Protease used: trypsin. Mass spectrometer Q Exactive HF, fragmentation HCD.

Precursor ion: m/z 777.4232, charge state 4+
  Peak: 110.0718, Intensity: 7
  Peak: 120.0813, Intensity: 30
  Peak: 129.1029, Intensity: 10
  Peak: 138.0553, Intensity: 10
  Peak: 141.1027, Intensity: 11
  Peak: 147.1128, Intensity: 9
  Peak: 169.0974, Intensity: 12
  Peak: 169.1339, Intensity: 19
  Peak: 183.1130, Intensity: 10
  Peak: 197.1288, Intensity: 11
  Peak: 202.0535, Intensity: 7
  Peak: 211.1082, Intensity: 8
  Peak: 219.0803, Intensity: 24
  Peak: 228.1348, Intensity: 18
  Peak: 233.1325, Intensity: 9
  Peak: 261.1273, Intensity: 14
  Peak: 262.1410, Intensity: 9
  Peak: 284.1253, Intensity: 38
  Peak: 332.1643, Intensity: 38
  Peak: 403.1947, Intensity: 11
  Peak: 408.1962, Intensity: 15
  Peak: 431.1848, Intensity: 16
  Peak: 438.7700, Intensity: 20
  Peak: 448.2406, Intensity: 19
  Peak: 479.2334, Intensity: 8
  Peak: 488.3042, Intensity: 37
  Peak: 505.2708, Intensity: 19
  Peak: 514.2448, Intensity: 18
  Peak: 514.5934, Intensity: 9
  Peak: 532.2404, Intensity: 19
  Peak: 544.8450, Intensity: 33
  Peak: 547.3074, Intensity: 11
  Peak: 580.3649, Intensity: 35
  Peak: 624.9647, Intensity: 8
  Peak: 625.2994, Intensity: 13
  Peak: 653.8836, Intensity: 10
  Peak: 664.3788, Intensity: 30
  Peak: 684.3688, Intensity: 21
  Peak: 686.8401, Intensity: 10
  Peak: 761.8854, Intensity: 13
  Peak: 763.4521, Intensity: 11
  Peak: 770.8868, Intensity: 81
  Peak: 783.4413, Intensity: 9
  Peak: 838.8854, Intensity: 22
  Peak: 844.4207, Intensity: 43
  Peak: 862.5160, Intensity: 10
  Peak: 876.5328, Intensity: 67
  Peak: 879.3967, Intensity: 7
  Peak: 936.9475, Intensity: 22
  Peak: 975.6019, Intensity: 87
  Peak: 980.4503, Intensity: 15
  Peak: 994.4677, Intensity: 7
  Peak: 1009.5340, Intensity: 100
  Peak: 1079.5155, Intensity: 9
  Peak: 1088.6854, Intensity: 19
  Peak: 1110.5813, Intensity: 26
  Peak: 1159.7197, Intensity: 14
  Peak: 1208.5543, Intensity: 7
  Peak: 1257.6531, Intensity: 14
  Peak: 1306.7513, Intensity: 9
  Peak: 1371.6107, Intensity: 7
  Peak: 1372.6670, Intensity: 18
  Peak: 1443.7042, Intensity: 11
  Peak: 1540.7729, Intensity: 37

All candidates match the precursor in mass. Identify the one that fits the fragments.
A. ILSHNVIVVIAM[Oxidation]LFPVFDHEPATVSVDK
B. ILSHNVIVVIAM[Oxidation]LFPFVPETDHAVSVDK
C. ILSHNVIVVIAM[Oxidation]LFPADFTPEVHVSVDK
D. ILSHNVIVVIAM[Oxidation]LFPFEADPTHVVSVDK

Option C: ILSHNVIVVIAM[Oxidation]LFPADFTPEVHVSVDK.

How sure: 0.99
Fragment annotation: 147.1128 [y1], 262.1410 [y2], 448.2406 [y4], 547.3074 [y5], 684.3688 [y6], 783.4413 [y7], 1009.5340 [y9], 505.2708 [y9^2], 1110.5813 [y10], 1257.6531 [y11], 1372.6670 [y12], 686.8401 [y12^2], 1443.7042 [y13], 1540.7729 [y14], 770.8868 [y14^2], 844.4207 [y15^2], 664.3788 [b6], 876.5328 [b8], 438.7700 [b8^2], 975.6019 [b9], 488.3042 [b9^2], 1088.6854 [b10], 544.8450 [b10^2], 1159.7197 [b11], 580.3649 [b11^2], 1306.7513 [b12], 653.8836 [b12^2], 129.1029 [y1-H2O], 761.8854 [y14-H2O^2], 141.1027 [int(PA-CO)], 169.0974 [int(PA)], 219.0803 [int(AM[Oxidation])], 233.1325 [int(M[Oxidation]L-CO)], 261.1273 [int(M[Oxidation]L)], 284.1253 [int(PAD)], 332.1643 [int(IAM[Oxidation])], 408.1962 [int(M[Oxidation]LF)], 479.2334 [int(AM[Oxidation]LF)], 532.2404 [int(PADFT)], 110.0718 [imm. H], 120.0813 [imm. F]